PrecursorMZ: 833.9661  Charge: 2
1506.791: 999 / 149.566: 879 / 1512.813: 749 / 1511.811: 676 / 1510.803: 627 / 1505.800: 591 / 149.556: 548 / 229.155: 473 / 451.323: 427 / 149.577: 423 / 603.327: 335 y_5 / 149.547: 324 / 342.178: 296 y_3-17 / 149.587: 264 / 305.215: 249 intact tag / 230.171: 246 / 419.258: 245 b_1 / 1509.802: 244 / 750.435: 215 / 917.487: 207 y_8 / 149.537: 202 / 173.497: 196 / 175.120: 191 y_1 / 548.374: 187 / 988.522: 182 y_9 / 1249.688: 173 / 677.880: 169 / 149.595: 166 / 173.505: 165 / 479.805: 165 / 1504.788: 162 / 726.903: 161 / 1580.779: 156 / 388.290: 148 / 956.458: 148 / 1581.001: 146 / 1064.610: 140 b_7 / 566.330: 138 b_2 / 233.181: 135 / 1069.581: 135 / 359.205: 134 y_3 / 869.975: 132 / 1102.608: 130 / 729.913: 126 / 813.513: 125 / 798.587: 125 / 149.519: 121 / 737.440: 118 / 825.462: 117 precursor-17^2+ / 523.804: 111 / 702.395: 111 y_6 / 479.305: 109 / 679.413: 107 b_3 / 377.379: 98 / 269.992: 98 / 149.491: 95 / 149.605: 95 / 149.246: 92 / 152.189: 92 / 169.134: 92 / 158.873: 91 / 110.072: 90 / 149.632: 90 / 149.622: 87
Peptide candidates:
1. (tmtpro)-NFLASQVPFPSR | 99%
Mass error: +0.8 ppm
Bonds covered: 8 of 11
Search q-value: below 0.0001
Organism: Mus musculus
Residues whose order the peaks leave open: S5-Q6, P8-F9, P10-S11

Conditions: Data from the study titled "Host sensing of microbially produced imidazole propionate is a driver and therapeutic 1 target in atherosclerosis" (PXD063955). The origin of the sample is Mus musculus. The peptides come from proteins digested with trypsin. Spectra were recorded on Orbitrap Fusion using HCD fragmentation.